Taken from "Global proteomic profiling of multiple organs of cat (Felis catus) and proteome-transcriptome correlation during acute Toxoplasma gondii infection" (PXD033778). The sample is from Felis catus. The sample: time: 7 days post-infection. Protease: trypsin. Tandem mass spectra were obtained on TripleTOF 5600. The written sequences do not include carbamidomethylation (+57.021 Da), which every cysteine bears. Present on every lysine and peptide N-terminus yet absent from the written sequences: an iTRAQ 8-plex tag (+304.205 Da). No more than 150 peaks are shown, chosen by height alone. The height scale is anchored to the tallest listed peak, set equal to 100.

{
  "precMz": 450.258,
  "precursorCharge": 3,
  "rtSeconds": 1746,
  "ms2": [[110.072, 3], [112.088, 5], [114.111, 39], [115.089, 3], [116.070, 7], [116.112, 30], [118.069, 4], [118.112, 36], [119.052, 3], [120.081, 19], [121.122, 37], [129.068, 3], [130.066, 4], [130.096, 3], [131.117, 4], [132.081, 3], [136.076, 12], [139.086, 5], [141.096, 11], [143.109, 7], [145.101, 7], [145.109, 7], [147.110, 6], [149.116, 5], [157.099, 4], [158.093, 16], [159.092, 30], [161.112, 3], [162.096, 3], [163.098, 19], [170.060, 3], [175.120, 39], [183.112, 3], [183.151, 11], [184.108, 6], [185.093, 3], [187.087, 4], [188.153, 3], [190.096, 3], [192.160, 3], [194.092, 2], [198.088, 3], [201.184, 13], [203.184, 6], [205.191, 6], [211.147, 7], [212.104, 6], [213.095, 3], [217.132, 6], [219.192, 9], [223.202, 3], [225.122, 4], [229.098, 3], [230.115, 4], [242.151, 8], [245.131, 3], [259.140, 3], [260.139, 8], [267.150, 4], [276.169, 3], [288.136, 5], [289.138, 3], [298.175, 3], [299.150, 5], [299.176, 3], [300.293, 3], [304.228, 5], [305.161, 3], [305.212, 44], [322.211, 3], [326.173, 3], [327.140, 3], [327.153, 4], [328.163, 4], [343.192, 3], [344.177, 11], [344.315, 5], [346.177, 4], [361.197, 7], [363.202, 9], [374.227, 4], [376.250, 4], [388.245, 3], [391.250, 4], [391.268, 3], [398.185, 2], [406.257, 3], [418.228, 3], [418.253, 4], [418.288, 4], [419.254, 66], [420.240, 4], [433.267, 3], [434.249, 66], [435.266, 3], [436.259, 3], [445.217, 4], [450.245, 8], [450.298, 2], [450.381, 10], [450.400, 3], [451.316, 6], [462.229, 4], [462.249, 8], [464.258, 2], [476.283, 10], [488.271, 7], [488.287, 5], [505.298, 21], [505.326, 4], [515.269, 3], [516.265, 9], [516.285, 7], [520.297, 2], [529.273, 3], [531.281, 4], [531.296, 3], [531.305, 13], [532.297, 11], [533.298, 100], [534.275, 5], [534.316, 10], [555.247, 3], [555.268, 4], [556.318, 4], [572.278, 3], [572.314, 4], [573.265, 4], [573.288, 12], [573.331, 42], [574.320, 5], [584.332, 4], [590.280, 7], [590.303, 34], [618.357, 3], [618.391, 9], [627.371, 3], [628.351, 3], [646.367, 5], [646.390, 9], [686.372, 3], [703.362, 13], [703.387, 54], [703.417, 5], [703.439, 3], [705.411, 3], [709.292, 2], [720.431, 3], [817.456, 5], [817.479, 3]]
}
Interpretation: NNIIQTWR
How sure: 99%
PTMs: only the fixed ones
Elemental formula: C53[13C]7H97N18[15N]O16
Cleavages seen: 7 of 7
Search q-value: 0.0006
Neutral mass: 1347.752 Da
Order taken from the database: none
Interpreted peaks: 175.120 = y1 | 361.197 = y2 | 462.249 = y3 | 590.303 = y4 | 703.387 = y5 | 419.254 = b1 | 533.298 = b2 | 646.390 = b3 | 158.093 = y1-NH3 | 344.177 = y2-NH3 | 445.217 = y3-NH3 | 343.192 = y5-H2O++ | 516.265 = b2-NH3 | 505.298 = a2 | 618.391 = a3 | 212.104 = internal QT-H2O | 230.115 = internal QT | 242.151 = internal IQ | 260.139 = internal TW-CO | 288.136 = internal TW | 529.273 = internal IQTW | 112.088 = Imm-R-NH3 | 159.092 = Imm-W | 305.212 = cleaved tag | 114.111 = reporter ion | 116.112 = reporter ion | 118.112 = reporter ion | 121.122 = reporter ion